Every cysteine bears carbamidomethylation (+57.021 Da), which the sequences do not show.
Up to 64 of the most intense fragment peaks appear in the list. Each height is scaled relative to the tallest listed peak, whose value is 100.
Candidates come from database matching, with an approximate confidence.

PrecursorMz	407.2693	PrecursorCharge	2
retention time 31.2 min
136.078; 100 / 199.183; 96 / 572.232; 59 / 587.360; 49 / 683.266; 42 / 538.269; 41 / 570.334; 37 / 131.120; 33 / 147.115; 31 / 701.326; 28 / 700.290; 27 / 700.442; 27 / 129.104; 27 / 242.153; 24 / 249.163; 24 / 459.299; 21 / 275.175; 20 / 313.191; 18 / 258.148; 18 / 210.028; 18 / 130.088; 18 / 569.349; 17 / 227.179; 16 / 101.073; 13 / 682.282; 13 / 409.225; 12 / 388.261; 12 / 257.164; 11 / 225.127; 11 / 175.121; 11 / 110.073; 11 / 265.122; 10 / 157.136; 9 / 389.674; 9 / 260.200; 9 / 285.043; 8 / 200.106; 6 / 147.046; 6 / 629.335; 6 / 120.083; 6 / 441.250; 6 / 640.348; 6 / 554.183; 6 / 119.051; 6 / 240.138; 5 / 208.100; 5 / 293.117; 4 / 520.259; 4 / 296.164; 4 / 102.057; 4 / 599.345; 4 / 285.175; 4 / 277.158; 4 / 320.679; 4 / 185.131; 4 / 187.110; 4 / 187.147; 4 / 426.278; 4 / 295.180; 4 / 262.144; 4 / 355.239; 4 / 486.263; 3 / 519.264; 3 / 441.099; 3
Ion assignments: {"147.12": "y1", "275.18": "y2", "388.26": "y3", "459.30": "y4", "587.36": "y5", "700.44": "y6", "227.18": "b2", "355.24": "b3", "426.28": "b4", "129.10": "y1-H2O", "130.09": "y1-NH3", "257.16": "y2-H2O", "258.15": "y2-NH3", "570.33": "y5-NH3", "199.18": "a2", "313.19": "internal IQA", "441.25": "internal QAIQ", "101.07": "immonium Q"}
Proposed peptide: IIQAIQK, very high, 99%
Mods: none | Molecular formula: C37H68N10O10 | Monoisotopic mass: 812.5120 Da | Backbone bonds with an ion: 6 of 6 | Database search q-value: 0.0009 | Stretches of unproven order: none

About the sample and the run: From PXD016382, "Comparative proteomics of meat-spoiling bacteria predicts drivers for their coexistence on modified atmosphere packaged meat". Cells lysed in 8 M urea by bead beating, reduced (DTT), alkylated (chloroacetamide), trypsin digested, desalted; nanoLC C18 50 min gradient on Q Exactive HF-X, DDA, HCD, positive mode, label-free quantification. The sample: material: bacterial cells; medium: meat simulation medium; time: exponential growth phase. Digestion protease: trypsin. For these measurements the instrument was Q Exactive HF-X and fragmentation was done by HCD.